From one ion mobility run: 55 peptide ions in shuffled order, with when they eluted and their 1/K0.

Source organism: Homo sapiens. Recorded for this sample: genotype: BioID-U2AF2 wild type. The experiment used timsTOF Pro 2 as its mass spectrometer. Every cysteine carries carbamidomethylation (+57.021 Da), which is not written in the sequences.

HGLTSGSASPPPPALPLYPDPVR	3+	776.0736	72.3	0.925
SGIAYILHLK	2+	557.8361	65.3	0.955
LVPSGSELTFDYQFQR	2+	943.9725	77.1	1.145
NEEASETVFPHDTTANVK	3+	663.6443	46.5	0.918
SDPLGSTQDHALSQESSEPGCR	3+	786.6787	44.6	0.949
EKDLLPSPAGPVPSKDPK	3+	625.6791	47.3	0.913
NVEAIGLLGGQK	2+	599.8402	76.6	0.931
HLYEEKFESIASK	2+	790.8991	45.8	1.099
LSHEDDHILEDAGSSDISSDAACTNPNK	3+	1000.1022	54.2	1.061
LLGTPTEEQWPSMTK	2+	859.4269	69.5	1.088
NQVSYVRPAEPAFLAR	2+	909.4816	60.3	1.171
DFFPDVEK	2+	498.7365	64.6	0.880
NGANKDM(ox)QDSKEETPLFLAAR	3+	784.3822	51.5	1.014
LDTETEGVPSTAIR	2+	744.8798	53.2	1.026
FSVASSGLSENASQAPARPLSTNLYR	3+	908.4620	66.3	1.064
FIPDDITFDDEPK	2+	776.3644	73.5	1.064
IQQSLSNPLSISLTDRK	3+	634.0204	66.5	0.964
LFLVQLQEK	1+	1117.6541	70.7	1.422
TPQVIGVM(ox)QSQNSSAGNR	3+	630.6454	40.3	0.930
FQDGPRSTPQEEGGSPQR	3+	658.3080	61.8	0.910
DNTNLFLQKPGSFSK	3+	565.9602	60.4	0.831
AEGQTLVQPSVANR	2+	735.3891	43.7	1.051
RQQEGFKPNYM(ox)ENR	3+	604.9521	26.9	0.843
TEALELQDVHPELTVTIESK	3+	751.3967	76.4	0.939
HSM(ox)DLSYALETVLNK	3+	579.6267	76.5	0.891
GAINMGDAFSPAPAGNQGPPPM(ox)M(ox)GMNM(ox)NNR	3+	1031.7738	64.4	1.052
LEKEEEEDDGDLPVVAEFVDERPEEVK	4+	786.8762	78.7	1.038
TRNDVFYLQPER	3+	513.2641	53.3	0.837
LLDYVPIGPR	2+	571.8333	70.8	0.900
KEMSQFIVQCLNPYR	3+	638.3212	71.0	0.917
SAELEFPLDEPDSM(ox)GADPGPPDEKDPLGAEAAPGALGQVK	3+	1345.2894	84.8	1.179
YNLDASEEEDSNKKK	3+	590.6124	27.1	0.830
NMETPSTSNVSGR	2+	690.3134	33.4	0.965
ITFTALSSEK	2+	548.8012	56.7	0.922
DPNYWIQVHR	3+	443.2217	56.4	0.751
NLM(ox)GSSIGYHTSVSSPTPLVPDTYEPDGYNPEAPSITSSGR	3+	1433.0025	77.8	1.224
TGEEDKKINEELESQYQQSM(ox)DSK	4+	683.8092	47.0	0.945
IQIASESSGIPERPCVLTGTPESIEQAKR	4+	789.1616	65.4	1.057
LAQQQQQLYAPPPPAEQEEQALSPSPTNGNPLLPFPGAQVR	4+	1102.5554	91.9	1.032
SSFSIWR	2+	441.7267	59.9	0.801
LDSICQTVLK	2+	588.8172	56.6	0.932
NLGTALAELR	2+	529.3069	64.3	0.891
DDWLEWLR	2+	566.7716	94.8	0.891
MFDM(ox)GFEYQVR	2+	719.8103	65.5	1.015
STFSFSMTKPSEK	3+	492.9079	51.2	0.814
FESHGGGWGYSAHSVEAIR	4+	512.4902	50.7	0.891
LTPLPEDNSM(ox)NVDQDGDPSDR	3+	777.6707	54.0	0.943
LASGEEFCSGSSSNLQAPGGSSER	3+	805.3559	52.1	0.979
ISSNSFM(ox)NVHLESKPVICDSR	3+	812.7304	56.5	0.991
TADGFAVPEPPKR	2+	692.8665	48.3	1.019
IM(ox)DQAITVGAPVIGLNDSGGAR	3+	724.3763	75.2	1.052
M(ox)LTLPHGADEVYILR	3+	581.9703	73.1	0.851
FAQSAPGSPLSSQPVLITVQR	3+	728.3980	75.4	0.992
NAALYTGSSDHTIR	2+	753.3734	36.0	1.052
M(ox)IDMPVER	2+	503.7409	45.3	0.891